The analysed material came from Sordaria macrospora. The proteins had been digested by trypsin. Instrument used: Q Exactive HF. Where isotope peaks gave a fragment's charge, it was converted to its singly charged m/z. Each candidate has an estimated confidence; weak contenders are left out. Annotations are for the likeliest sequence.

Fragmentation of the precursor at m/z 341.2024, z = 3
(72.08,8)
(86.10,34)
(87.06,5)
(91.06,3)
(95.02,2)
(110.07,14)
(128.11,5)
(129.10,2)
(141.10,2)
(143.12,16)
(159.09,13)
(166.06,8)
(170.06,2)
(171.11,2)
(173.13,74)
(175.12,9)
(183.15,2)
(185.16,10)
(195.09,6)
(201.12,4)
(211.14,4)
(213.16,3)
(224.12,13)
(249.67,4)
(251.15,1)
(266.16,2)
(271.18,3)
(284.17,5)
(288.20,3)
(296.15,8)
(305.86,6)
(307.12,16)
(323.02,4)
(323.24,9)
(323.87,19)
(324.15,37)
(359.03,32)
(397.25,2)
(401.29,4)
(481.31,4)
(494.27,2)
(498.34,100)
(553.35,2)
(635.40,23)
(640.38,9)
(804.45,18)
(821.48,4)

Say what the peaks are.
86.10 immonium L/I, 110.07 immonium H, 159.09 immonium W, 173.13 a2, 175.12 y1, 183.15 internal-PL-CO, 201.12 b2, 211.14 internal-PL, 249.67 y4++, 271.18 y2-NH3, 288.20 y2, 296.15 internal-WH-CO, 324.15 internal-WH, 401.29 y3, 481.31 y4-NH3, 498.34 y4, 635.40 y5, 804.45 y6-NH3, 821.48 y6

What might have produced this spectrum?
SIWHPLIR
Probability correct: 0.99

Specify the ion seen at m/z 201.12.
The peak at m/z 201.12 belongs to b2, i.e. the first 2 residues (SI), charge 1+.

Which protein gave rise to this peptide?
Serum paraoxonase/arylesterase family protein (SMACR_03931, A0A8S8ZZU8), residues 190 to 197.

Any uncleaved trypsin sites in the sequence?
None were missed.